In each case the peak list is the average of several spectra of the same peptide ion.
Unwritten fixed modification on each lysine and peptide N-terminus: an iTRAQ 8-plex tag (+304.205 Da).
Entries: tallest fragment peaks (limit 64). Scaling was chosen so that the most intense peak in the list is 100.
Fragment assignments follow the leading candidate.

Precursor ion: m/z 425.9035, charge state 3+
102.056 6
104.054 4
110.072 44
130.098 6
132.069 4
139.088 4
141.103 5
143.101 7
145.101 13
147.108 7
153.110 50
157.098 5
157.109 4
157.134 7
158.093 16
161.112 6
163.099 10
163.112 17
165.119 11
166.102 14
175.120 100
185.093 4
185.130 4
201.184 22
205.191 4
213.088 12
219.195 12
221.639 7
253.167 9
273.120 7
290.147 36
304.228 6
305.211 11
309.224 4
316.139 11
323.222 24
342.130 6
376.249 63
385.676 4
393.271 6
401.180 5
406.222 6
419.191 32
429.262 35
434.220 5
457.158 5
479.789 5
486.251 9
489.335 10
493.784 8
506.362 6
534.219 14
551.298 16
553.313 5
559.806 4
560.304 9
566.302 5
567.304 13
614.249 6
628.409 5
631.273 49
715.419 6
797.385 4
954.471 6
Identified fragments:
175.120,y1+ +R
290.147,y2+ +D
419.191,y3+ +E
534.219,y4+ +D
631.273,y5+ +P
316.139,y5++
376.249,b1+ +A
489.335,b2+ +L
323.222,b3++ +R
429.262,b5++ +PD
493.784,b6++ +E
551.298,b7++ +D
157.109,y1-H2O+
158.093,y1-NH3+
273.120,y2-NH3+
401.180,y3-H2O+
614.249,y5-NH3+
385.676,y6-NH3++
628.409,b3-NH3+
185.093,internal PD-CO
213.088,internal PD
342.130,internal PDE
457.158,internal PDED
102.056,immonium E
305.211,tag ion
Best candidate: ALRPDEDR 0.99
Modified residues: only the fixed ones | Formula: C46[13C]7H90N17[15N]O18 | Calculated monoisotopic mass: 1274.6886 Da | Explained intensity: 57% | Residues the ladder does not order: none

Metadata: The sample originates from Escherichia coli. The fragmentation method was HCD.